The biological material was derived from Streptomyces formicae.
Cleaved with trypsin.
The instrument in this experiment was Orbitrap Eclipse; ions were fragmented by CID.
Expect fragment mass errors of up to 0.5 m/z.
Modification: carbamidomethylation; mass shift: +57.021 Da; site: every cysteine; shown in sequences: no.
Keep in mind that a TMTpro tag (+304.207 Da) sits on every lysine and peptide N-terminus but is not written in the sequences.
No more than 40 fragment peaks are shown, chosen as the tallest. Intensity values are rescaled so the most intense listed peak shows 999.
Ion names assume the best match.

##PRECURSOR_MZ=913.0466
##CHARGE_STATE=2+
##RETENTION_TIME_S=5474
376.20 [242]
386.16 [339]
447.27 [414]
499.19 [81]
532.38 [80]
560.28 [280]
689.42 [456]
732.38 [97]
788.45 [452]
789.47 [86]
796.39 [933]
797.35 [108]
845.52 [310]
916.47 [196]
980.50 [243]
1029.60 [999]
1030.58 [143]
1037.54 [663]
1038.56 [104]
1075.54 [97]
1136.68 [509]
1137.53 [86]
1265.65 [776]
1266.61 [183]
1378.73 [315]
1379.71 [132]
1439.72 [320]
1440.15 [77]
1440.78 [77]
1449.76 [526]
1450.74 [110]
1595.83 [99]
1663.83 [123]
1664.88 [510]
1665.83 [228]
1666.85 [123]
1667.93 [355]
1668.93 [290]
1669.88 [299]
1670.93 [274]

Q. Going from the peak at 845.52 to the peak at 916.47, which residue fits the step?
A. Delta = 70.95; match: alanine (A) (residue mass 71.04).

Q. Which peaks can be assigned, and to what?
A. 376.20 (b1); 386.16 (y4); 447.27 (b2); 499.19 (y5); 532.38 (a3); 560.28 (b3); 689.42 (b4); 788.45 (b5); 789.47 (b5+i); 796.39 (y8); 797.35 (y8+i); 845.52 (b6); 916.47 (b7); 980.50 (y10); 1029.60 (b8); 1030.58 (b8+i); 1037.54 (y11); 1038.56 (y11+i); 1136.68 (y12); 1137.53 (y12+i); 1265.65 (y13); 1266.61 (y13+i); 1378.73 (y14); 1379.71 (y14+i); 1439.72 (b12); 1449.76 (y15); 1450.74 (y15+i)

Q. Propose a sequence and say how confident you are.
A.
* AAIEVGALPSLLPGGR [0.99]